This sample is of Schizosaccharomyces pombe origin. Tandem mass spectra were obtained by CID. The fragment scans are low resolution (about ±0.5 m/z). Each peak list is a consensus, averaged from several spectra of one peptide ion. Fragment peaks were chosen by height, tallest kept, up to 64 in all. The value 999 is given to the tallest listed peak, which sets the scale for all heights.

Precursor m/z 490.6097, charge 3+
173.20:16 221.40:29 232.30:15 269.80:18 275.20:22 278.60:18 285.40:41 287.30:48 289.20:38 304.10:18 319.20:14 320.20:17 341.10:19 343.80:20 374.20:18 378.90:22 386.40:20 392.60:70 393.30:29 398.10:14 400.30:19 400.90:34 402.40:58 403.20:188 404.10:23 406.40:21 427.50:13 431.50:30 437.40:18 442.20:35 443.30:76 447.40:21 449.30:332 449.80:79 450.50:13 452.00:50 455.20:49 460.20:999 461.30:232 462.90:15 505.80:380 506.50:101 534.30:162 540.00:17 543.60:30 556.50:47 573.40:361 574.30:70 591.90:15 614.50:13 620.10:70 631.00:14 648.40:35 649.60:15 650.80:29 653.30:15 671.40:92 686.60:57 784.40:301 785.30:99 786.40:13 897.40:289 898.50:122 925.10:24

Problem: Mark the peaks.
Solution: y6^2 at 287.30; y3 at 289.20; y7^2 at 343.80; y4 at 403.20; y4+i at 404.10; y5-18 at 442.20; b8^2 at 449.30; y5 at 460.20; y5+i at 461.30; b9^2 at 505.80; b10^2 at 534.30; y6 at 573.40; y6+i at 574.30; b13^2 at 648.40; b6 at 671.40; b7 at 784.40; b7+i at 785.30; b8 at 897.40; b8+i at 898.50

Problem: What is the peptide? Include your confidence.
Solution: M(+15.99)EPIIALLIGNGGR
P(correct): 99%
Other contenders: -

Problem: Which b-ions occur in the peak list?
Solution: b6, b7, b8, b9, b10 and b13.

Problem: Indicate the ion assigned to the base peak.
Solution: It is y5 at m/z 460.20: the last 5 residues (GNGGR), charge 1+.